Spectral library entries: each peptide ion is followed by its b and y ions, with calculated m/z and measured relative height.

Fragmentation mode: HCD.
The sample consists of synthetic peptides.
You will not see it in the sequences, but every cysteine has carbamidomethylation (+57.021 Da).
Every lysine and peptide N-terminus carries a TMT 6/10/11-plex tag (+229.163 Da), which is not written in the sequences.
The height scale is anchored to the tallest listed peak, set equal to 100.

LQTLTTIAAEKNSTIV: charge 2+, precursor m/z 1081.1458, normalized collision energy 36
1819.037, 4% (y15) | 1690.979, 7% (y14) | 1589.931, 11% (y13) | 1476.847, 25% (y12) | 1375.799, 18% (y11) | 1274.752, 18% (y10) | 1271.741, 18% (b10) | 1161.668, 46% (y9) | 1142.698, 18% (b9) | 1090.631, 32% (y8) |
1071.661, 39% (b8) | 1022.606, 43% (b15^2+) | 1019.593, 21% (y7) | 1000.624, 43% (b7) | 966.064, 71% (b14^2+) | 915.540, 39% (b13^2+) | 890.551, 43% (y6) | 887.540, 50% (b6) | 872.024, 46% (b12^2+) | 815.003, 39% (b11^2+) |
786.492, 54% (b5) | 685.445, 64% (b4) | 572.361, 82% (b3) | 471.313, 89% (b2) | 343.254, 100% (b1) | 231.170, 7% (y2)

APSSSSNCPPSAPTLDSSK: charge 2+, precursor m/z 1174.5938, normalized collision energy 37
1488.757, 3% (y12) | 1372.636, 4% (b12) | 1328.726, 27% (y11) | 1301.599, 6% (b11) | 1231.673, 18% (y10) | 1134.620, 11% (y9) | 1047.588, 17% (y8) | 1020.462, 29% (b8) | 976.551, 77% (y7) | 879.498, 9% (y6) |
860.431, 39% (b7) | 778.451, 15% (y5) | 746.388, 14% (b6) | 665.367, 34% (y4) | 664.867, 9% (y11^2+) | 659.356, 16% (b5) | 616.340, 5% (y10^2+) | 572.324, 17% (b4) | 550.340, 100% (y3) | 485.292, 15% (b3) |
463.308, 26% (y2) | 398.260, 6% (b2) | 376.276, 55% (y1) | 301.207, 93% (b1)

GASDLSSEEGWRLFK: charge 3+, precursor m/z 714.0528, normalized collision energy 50
1162.542, 3% (b10) | 1105.521, 3% (b9) | 1035.630, 1% (y6) | 976.478, 5% (b8) | 848.449, 2% (y12^2+) | 847.436, 4% (b7) | 760.404, 12% (b6) | 673.372, 16% (b5) | 636.428, 12% (y3) | 560.288, 100% (b4) |
523.344, 22% (y2) | 445.261, 10% (b3) | 376.276, 31% (y1) | 358.229, 13% (b2) | 287.192, 21% (b1) | 120.081, 17% (F immonium)